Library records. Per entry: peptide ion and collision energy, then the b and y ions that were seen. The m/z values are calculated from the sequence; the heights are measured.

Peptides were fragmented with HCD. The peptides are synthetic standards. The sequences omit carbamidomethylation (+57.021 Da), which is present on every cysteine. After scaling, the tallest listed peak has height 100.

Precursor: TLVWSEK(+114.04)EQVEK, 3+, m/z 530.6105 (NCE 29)
147.113(22) <y1>
215.139(100) <b2>
276.155(21) <y2>
314.207(14) <b3>
375.224(14) <y3>
437.735(6) <y6++>
500.287(2) <b4>
503.282(14) <y4>
545.772(29) <y8++>
587.319(2) <b5>
632.325(30) <y5>
638.812(87) <y9++>
688.346(59) <y10++>
744.888(6) <y11++>
874.463(20) <y6>
1003.505(19) <y7>
1090.537(94) <y8>
1276.617(4) <y9>

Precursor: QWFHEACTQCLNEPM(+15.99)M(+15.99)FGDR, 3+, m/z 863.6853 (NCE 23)
175.119(4) <y1>
290.146(2) <y2>
315.145(2) <b2>
347.167(15) <y3>
443.183(49) <y7++>
494.236(10) <y4>
507.705(4) <y8++>
530.719(2) <b8++>
564.726(11) <y9++>
594.748(11) <b9++>
621.268(12) <y10++>
641.271(7) <y5>
674.763(26) <b10++>
701.283(11) <y11++>
731.306(12) <b11++>
765.313(4) <y12++>
788.327(20) <b12++>
799.352(6) <b6>
815.837(4) <y13++>
852.848(58) <b13++>
885.359(100) <y7>
959.383(8) <b7>
1014.402(22) <y8>
1060.431(5) <b8>
1121.944(2) <b17++>
1128.445(33) <y9>
1137.955(2) <y18++>
1150.455(2) <b18++>
1188.489(10) <b9>
1241.529(9) <y10>
1348.520(4) <b10>
1401.560(6) <y11>
1461.604(6) <b11>
1575.647(1) <b12>

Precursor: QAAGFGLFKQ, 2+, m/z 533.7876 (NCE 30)
147.076(81) <y1>
200.103(47) <b2>
271.140(19) <b3>
275.171(84) <y2>
328.162(4) <b4>
370.211(14) <y6++>
398.721(2) <y7++>
422.240(56) <y3>
434.240(3) <y8++>
460.753(5) <b9++>
475.230(3) <b5>
532.251(2) <b6>
535.324(16) <y4>
592.345(100) <y5>
645.336(5) <b7>
739.414(24) <y6>
792.404(6) <b8>
796.435(44) <y7>
867.472(61) <y8>
920.499(2) <b9>
938.509(15) <y9>

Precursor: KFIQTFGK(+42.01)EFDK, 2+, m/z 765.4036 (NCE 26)
147.113(28) <y1>
262.140(25) <y2>
276.171(32) <b2>
389.255(39) <b3>
409.208(29) <y3>
517.313(11) <b4>
538.251(21) <y4>
561.303(2) <b9++>
571.280(2) <y9++>
618.361(11) <b5>
627.822(5) <y10++>
692.351(8) <b11++>
701.356(8) <y11++>
708.356(11) <y5>
822.451(5) <b7>
912.446(56) <y7>
992.556(13) <b8>
1013.494(98) <y8>
1121.599(28) <b9>
1141.552(78) <y9>
1254.636(100) <y10>
1268.667(18) <b10>
1383.694(37) <b11>
1401.705(78) <y11>

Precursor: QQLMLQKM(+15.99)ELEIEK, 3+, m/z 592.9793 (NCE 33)
147.113(83) <y1>
257.124(24) <b2>
276.155(54) <y2>
370.208(10) <b3>
389.239(51) <y3>
454.226(5) <y7++>
509.265(5) <b8++>
518.282(100) <y4>
573.786(76) <b9++>
582.302(27) <y9++>
630.328(6) <b10++>
631.366(38) <y5>
638.844(92) <y10++>
704.365(75) <y11++>
742.392(17) <b6>
760.409(57) <y6>
760.907(57) <y12++>
815.913(5) <b13++>
824.936(3) <y13++>
907.444(49) <y7>
1017.522(3) <b8>
1035.539(33) <y8>
1146.565(5) <b9>
1163.598(8) <y9>
1276.682(5) <y10>

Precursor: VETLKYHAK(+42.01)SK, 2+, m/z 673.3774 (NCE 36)
147.113(54) <y1>
229.118(100) <b2>
234.145(56) <y2>
330.166(79) <b3>
404.250(42) <y3>
452.256(18) <y7++>
475.287(72) <y4>
559.322(16) <y9++>
612.346(78) <y5>
623.843(13) <y10++>
734.408(11) <b6>
775.410(97) <y6>
903.505(68) <y7>
1016.589(32) <y8>
1117.636(32) <y9>

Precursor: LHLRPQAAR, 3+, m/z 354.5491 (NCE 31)
175.119(18) <y1>
246.156(3) <y2>
251.150(14) <b2>
271.656(5) <y5++>
317.193(44) <y3>
349.706(10) <y6++>
406.248(100) <y7++>
445.252(3) <y4>
474.778(35) <y8++>
542.305(19) <y5>

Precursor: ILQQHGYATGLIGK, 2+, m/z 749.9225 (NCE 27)
147.113(20) <y1>
204.134(100) <y2>
227.175(20) <b2>
317.218(50) <y3>
355.234(30) <b3>
483.293(10) <b4>
487.324(20) <y5>
508.780(10) <y10++>
535.275(20) <b10++>
588.372(20) <y6>
591.817(10) <b11++>
620.352(30) <b5>
636.838(60) <y12++>
659.409(20) <y7>
677.373(10) <b6>
693.380(50) <y13++>
822.472(10) <y8>
840.436(20) <b7>
879.493(70) <y9>
911.473(10) <b8>
1016.552(60) <y10>
1069.542(20) <b10>
1144.611(20) <y11>
1182.627(50) <b11>
1272.670(10) <y12>
1295.711(40) <b12>

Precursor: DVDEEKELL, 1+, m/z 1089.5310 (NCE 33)
132.102(3) <y1>
215.103(22) <b2>
330.130(45) <b3>
459.172(49) <b4>
502.324(41) <y4>
588.215(36) <b5>
631.366(8) <y5>
716.310(8) <b6>
845.352(100) <b7>
958.436(30) <b8>

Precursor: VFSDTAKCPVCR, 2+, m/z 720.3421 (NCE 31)
175.119(20) <y1>
247.144(42) <b2>
334.176(8) <b3>
335.150(10) <y2>
410.202(9) <y6++>
434.218(3) <y3>
445.720(4) <y7++>
449.203(9) <b4>
496.244(23) <y8++>
531.271(75) <y4>
550.251(7) <b5>
553.758(18) <y9++>
597.274(75) <y10++>
621.288(9) <b6>
670.808(69) <y11++>
691.301(100) <y5>
749.383(4) <b7>
819.396(60) <y6>
890.434(43) <y7>
909.413(12) <b8>
991.481(30) <y8>
1006.466(2) <b9>
1105.535(2) <b10>
1106.508(18) <y9>
1193.540(62) <y10>
1265.565(1) <b11>
1340.609(3) <y11>

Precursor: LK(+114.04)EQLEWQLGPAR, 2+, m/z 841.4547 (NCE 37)
175.119(18) <y1>
343.209(16) <y3>
356.229(12) <b2>
400.230(45) <y4>
428.232(3) <b6++>
485.272(16) <b3>
513.314(30) <y5>
613.330(3) <b4>
641.373(26) <y6>
827.452(66) <y7>
855.457(2) <b6>
956.495(63) <y8>
1069.579(52) <y9>
1197.637(52) <y10>
1326.680(100) <y11>

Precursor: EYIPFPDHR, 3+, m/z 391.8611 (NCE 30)
175.119(14) <y1>
262.632(19) <y4++>
293.113(9) <b2>
312.178(100) <y2>
336.167(10) <y5++>
384.693(11) <y6++>
406.197(2) <b3>
427.205(6) <y3>
524.258(93) <y4>
671.326(16) <y5>
768.379(4) <y6>

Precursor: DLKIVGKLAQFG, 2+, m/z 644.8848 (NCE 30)
223.108(40) <y2>
229.118(15) <b2>
332.195(25) <y6++>
351.166(12) <y3>
357.213(38) <b3>
422.203(5) <y4>
469.805(2) <b9++>
470.297(98) <b4>
530.829(70) <y10++>
533.835(8) <b10++>
535.287(8) <y5>
569.366(40) <b5>
587.371(20) <y11++>
607.369(8) <b11++>
626.387(5) <b6>
663.382(10) <y6>
720.404(65) <y7>
754.482(8) <b7>
819.472(100) <y8>
867.566(8) <b8>
932.556(65) <y9>
938.603(10) <b9>
1060.651(10) <y10>
1066.662(10) <b10>